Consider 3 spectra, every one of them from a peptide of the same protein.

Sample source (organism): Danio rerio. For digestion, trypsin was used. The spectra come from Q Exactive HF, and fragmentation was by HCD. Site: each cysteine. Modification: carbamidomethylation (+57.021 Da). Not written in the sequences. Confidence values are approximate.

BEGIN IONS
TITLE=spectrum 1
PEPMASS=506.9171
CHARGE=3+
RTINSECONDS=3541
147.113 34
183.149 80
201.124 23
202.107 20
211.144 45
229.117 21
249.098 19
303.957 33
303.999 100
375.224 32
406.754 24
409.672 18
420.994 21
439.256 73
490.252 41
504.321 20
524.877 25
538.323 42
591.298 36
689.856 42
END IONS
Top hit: PIIDVENM(ox)TDLDK [99%]
Matched peaks: y1 = 147.113, y3 = 375.224, y4 = 490.252, y5 = 591.298, b2 = 211.144, b4 = 439.256, b5 = 538.323, a2 = 183.149, int. ID-CO = 201.124, int. ID = 229.117

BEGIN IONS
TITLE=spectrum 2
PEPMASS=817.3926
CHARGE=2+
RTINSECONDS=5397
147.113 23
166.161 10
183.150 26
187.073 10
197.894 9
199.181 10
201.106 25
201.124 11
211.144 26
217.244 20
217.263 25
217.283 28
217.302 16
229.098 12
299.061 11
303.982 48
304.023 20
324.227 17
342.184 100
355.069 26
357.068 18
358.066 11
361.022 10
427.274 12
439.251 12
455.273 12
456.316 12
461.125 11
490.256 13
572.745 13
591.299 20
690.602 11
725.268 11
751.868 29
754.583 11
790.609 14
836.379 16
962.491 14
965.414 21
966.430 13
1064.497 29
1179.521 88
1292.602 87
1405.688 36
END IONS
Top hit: MPIIDVENMTDLDK [99%]
Matched peaks: y1 = 147.113, y4 = 490.256, y5 = 591.299, y7 = 836.379, y8 = 965.414, y9 = 1064.497, y10 = 1179.521, y11 = 1292.602, y12 = 1405.688, y13++ = 751.868, b2 = 229.098, b3 = 342.184, b4 = 455.273, a2 = 201.106, a4 = 427.274, int. PI-CO = 183.150, int. PI = 211.144, int. PII = 324.227

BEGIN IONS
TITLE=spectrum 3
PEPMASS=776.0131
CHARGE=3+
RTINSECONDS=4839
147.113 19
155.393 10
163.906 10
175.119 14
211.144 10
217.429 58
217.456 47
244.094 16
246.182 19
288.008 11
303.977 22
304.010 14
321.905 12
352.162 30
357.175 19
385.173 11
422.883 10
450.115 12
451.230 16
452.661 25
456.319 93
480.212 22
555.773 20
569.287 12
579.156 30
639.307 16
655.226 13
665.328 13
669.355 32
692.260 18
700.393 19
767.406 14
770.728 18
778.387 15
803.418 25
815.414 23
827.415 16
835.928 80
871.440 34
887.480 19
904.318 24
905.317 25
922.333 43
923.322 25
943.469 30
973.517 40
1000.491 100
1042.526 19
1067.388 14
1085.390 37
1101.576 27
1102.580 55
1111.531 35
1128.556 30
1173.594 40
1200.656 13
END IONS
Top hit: CCEEITEYIQGGADEDPLVK [99%]
Matched peaks: y1 = 147.113, y2 = 246.182, y4 = 456.319, y6 = 700.393, y7 = 815.414, y9 = 943.469, y10 = 1000.491, y11 = 1128.556, b3 = 450.115, b4 = 579.156, b7 = 922.333, b8 = 1085.390, y11-NH3 = 1111.531, y11-H2O++ = 555.773, b7-H2O = 904.318, b8-H2O = 1067.388, int. GAD = 244.094, b7-H2O M+1 = 905.317

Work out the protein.
Guanine nucleotide-binding protein subunit gamma (gngt1, Q6PBN9).

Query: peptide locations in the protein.
MPIIDVENMTDLDK (1-14), PIIDVENMTDLDK (2-14), CCEEITEYIQGGADEDPLVK (36-55).

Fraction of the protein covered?
They account for 34 of the protein's 73 residues (47%).